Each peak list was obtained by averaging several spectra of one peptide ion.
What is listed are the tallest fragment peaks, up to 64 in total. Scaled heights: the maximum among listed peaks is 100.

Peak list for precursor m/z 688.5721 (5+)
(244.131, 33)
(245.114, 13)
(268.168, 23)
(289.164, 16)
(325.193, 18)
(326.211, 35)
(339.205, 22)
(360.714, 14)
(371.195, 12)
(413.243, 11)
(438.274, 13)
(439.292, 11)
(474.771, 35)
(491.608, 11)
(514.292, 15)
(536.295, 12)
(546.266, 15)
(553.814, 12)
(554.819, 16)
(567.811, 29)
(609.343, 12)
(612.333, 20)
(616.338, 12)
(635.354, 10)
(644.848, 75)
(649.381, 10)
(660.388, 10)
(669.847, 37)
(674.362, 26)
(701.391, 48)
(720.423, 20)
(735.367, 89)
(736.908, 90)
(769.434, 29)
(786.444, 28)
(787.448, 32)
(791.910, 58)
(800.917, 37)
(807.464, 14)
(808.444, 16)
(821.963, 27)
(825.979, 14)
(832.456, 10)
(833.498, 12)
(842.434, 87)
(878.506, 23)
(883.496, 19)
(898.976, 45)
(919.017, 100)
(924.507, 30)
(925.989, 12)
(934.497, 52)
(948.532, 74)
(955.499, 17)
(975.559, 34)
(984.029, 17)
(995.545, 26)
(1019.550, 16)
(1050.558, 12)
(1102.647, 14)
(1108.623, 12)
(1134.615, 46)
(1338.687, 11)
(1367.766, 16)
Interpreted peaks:
ion	m/z
y2	289.164
y4	546.266
y5	674.362
y6	787.448
y7	924.507
y8	995.545
y9	1108.623
y9(2+)	554.819
y10(2+)	612.333
y11	1338.687
y11(2+)	669.847
y12(2+)	735.367
y13(2+)	791.910
y14(2+)	842.434
y15(2+)	898.976
y16(2+)	934.497
y17(2+)	984.029
y18(2+)	1019.550
b4	536.295
b5	649.381
b5(2+)	325.193
b6	720.423
b6(2+)	360.714
b7	833.498
b8	948.532
b8(2+)	474.771
b9	1134.615
b9(2+)	567.811
b10(2+)	616.338
b11(2+)	644.848
b12(2+)	701.391
b13(2+)	736.908
b13(3+)	491.608
b14(2+)	786.444
b15(2+)	821.963
b16(2+)	878.506
y6-H2O	769.434
y16-NH3(2+)	925.989
int PGI	268.168
int PGIA	339.205
int LALD	413.243
int PGIAV	438.274
Assignment: LRHELALDWPGIAVALTLMDDIAHLKQENR
Est. probability: 0.99
PTMs: none
Calculated mass: 3437.8242 Da
Share of listed intensity explained: 74%
Source protein: Chaperone modulatory protein CbpM (cbpM, P63264)
Residues the ladder does not order: L1-E4, Q27-E28, N29-R30

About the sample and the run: The sample comes from Escherichia coli. Fragmentation by HCD.